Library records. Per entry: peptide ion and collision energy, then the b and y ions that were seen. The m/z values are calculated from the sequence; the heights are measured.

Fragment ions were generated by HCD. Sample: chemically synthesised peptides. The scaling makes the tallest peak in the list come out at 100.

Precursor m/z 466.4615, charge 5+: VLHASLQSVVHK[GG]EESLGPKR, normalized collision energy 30
175.119 (17) "y(1)"; 200.637 (4) "y(3)++"; 213.160 (5) "b(2)"; 229.148 (18) "y(4)++";
254.648 (4) "b(5)++"; 285.690 (8) "y(5)++"; 303.214 (2) "y(2)"; 311.190 (2) "b(6)++";
329.206 (15) "y(6)++"; 350.219 (22) "b(3)"; 375.219 (4) "b(7)++"; 386.547 (2) "y(9)+++";
393.727 (7) "y(7)++"; 400.267 (21) "y(3)"; 418.735 (2) "b(8)++"; 421.256 (18) "b(4)";
432.234 (35) "y(10)+++"; 457.288 (66) "y(4)"; 465.256 (48) "y(11)+++"; 498.279 (25) "y(12)+++";
508.288 (65) "b(5)"; 527.290 (100) "y(13)+++"; 557.965 (4) "b(14)+++"; 569.976 (3) "y(14)+++";
570.372 (15) "y(5)"; 579.317 (28) "y(9)++"; 621.372 (19) "b(6)"; 647.847 (61) "y(10)++";
657.404 (23) "y(6)"; 660.360 (3) "y(17)+++"; 697.381 (40) "y(11)++"; 746.915 (4) "y(12)++";
749.430 (3) "b(7)"; 786.447 (11) "y(7)"; 790.431 (12) "y(13)++"; 836.462 (4) "b(8)";
915.489 (8) "y(8)"; 1157.627 (5) "y(9)"

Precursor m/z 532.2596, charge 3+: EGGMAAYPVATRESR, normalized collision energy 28
187.071 (2) "b(2)"; 244.093 (6) "b(3)"; 262.151 (8) "y(2)"; 360.193 (2) "y(6)++";
458.254 (38) "y(8)++"; 539.786 (53) "y(9)++"; 575.304 (100) "y(10)++"; 610.823 (100) "y(11)++";
676.343 (7) "y(12)++"; 704.854 (12) "y(13)++"; 733.364 (7) "y(14)++"

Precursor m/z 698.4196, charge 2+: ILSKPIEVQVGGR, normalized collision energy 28
175.119 (1) "y(1)"; 227.175 (10) "b(2)"; 289.162 (2) "y(3)"; 314.207 (9) "b(3)";
388.230 (1) "y(4)"; 442.302 (5) "b(4)"; 477.772 (10) "y(9)++"; 516.289 (3) "y(5)";
541.819 (13) "y(10)++"; 585.336 (19) "y(11)++"; 615.357 (5) "y(6)"; 641.878 (8) "y(12)++";
652.439 (1) "b(6)"; 744.400 (6) "y(7)"; 781.482 (1) "b(7)"; 857.484 (4) "y(8)";
954.537 (100) "y(9)"; 1082.632 (2) "y(10)"; 1169.664 (10) "y(11)"

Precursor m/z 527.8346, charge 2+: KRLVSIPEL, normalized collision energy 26
261.145 (2) "y(2)"; 349.240 (3) "b(6)++"; 358.197 (83) "y(3)"; 397.766 (9) "b(7)++";
462.287 (36) "b(8)++"; 471.281 (5) "y(4)"; 497.356 (4) "b(4)"; 584.388 (3) "b(5)";
697.472 (100) "b(6)"; 923.567 (10) "b(8)"